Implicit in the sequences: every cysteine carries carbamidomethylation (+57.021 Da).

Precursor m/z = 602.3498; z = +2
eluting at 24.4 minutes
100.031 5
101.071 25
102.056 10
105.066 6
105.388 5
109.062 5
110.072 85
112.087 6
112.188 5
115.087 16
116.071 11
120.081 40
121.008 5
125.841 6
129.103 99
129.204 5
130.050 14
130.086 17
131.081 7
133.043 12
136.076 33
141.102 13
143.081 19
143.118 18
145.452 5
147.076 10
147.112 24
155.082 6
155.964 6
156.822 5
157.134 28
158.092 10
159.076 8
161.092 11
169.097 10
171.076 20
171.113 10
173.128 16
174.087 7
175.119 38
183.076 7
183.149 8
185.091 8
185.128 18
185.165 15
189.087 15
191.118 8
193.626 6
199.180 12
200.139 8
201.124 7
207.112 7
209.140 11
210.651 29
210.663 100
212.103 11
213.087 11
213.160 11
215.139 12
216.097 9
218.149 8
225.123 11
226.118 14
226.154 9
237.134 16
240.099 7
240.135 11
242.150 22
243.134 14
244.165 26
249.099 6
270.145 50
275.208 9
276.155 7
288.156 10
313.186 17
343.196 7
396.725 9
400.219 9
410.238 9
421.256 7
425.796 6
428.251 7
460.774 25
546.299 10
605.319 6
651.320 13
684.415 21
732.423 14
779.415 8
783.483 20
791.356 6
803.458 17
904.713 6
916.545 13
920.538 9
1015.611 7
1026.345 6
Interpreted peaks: y1-H2O (129.10), b3-H2O (270.15), Q immonium (101.07), y1 (147.11), b2-H2O (171.08), y1-NH3 (130.09), y7 (803.46), b2 (189.09), y6 (732.42), y8 (916.55), a2 (161.09), E immonium (102.06), b3 (288.16), y2 (275.21), y9 (1015.61)
Candidates:
- STVLASQLEKK - good, 90%
Mods: none | Precursor mass error: -1.7 ppm | Share of listed intensity explained: 23% | Cleavages seen: 6 of 10 | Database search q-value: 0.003 | Neutral mass: 1202.685 Da

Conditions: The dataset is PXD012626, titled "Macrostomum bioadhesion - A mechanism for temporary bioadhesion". The specimen is from Macrostomum lignano. Sample conditions: strain: DV1. Proteolysis was carried out with trypsin. Acquisition details: instrument Q Exactive, fragmentation HCD.